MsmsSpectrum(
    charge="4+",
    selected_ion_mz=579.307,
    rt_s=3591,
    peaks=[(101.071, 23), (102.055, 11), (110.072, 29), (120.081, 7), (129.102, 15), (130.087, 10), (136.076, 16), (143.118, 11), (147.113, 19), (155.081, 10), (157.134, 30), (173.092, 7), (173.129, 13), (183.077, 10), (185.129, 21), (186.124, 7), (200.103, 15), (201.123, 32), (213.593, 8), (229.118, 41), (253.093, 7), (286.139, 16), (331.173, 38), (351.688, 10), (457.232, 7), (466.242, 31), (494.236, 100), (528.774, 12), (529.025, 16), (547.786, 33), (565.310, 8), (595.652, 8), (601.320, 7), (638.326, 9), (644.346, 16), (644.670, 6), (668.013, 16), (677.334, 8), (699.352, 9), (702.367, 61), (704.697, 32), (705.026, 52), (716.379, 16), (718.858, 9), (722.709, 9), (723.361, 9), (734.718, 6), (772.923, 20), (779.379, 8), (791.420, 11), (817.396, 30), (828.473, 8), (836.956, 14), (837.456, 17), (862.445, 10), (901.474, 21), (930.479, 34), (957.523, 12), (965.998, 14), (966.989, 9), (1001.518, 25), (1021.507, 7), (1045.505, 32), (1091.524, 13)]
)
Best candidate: LAQAEEQLEQESRERILSGK
P(correct): 0.90
Calculated mass: 2313.1925 Da
Share of listed intensity explained: 25%
Bonds covered: 8 of 19
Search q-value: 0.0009
Source protein: Myosin-14 (Myh14, Q6URW6)
Organism: Mus musculus
Annotation: {"147.113": "y1", "716.379": "y12^2", "772.923": "y13^2", "836.956": "y14^2", "901.474": "y15^2", "601.320": "y15^3", "965.998": "y16^2", "1001.518": "y17^2", "668.013": "y17^3", "185.129": "b2", "723.361": "b19^3", "129.102": "y1-H2O", "130.087": "y1-NH3", "186.124": "y2-H2O", "157.134": "a2", "101.071": "imm. Q", "102.055": "imm. E", "837.456": "y14^2 isotope"}

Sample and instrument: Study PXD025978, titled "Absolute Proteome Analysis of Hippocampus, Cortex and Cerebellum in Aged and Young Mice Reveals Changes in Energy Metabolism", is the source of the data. Organism of origin: Mus musculus. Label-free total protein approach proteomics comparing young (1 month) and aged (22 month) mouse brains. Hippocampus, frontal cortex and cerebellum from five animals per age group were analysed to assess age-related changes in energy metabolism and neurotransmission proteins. Recorded for this sample: strain: C57BL/10J; extract: SDS lysate, MED FASP LysC and trypsin digest. Proteolysis: trypsin. Spectra were acquired by HCD fragmentation; the instrument was Q Exactive HF.